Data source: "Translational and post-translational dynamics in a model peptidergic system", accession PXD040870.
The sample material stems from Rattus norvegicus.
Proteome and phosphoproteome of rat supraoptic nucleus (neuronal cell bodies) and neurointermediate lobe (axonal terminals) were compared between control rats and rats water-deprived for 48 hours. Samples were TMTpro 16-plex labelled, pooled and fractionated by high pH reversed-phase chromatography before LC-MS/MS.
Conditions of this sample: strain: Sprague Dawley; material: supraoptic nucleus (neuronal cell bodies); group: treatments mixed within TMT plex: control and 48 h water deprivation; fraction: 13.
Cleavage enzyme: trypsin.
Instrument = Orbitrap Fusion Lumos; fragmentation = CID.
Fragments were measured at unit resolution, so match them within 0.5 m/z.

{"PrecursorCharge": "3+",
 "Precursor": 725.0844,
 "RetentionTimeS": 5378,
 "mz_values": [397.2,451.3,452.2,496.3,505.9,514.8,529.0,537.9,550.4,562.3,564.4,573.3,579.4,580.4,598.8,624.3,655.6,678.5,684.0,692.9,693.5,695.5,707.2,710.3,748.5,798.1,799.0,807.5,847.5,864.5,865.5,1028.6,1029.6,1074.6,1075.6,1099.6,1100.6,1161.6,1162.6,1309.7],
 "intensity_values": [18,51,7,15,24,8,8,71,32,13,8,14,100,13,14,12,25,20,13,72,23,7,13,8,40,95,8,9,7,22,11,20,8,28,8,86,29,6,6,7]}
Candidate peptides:
* (+304.21)-TITGSTYAPIGEVQK(+304.21) (99%)
Monoisotopic mass: 2172.2287 Da
Precursor mass error: +1.2 ppm
Share of listed intensity explained: 79%
Backbone bonds with an ion: 8 of 14
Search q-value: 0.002
Observed mass: 2172.231 Da
Annotated peaks:
451.3 y1
579.4 y2
678.5 y3
807.5 y4
864.5 y5
1074.6 y7
537.9 y7 2+
573.3 y8 2+
1028.6 b7
514.8 b7 2+
1099.6 b8
550.4 b8 2+
598.8 b9 2+
1309.7 b10
655.6 b10 2+
684.0 b11 2+
748.5 b12 2+
798.1 b13 2+
562.3 y2-NH3
529.0 y7-H2O 2+
564.4 y8-H2O 2+
505.9 b7-H2O 2+
452.2 y1 isotope
580.4 y2 isotope
1029.6 b7 isotope
1075.6 y7 isotope
1100.6 b8 isotope